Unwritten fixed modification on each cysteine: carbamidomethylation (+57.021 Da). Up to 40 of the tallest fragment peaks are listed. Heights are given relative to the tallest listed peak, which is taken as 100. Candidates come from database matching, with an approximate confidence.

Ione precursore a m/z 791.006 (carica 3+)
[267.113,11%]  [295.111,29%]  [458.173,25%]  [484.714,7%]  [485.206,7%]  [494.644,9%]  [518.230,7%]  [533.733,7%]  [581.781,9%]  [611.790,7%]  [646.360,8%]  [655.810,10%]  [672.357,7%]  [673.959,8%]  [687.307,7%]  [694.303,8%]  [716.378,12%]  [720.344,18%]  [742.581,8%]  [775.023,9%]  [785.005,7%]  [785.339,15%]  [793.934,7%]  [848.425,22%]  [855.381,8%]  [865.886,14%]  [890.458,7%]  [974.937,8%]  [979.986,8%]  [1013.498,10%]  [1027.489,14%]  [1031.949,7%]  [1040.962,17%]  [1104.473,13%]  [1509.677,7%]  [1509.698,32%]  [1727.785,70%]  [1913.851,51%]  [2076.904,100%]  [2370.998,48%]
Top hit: YMYWSMAQQLTHHTSNGCR (confidence 90%)
Monoisotopic mass: 2370.0092 Da
Matched intensity: 57%
Backbone bonds with an ion: 8 of 18
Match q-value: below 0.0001
Organism: Flavobacterium johnsoniae
Observed mass: 2369.996 Da
Order not fixed by the main ion series: S5-M6, A7-Q8, Q9-T11, T14-R19
Ions assigned:
- a2, 267.113
- b2, 295.111
- b3, 458.173
- y8++, 484.714
- y11++, 655.810
- y6, 694.303
- p-H2O+++, 785.005
- p-NH3+++, 785.339
- y15-H2O++, 855.381
- y18++, 1104.473
- y13, 1509.698
- y15, 1727.785
- y16, 1913.851
- y17, 2076.904

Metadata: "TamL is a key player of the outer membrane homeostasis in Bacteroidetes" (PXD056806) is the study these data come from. The analysed material came from Flavobacterium johnsoniae. Cleaved with trypsin. The instrument used was timsTOF Pro.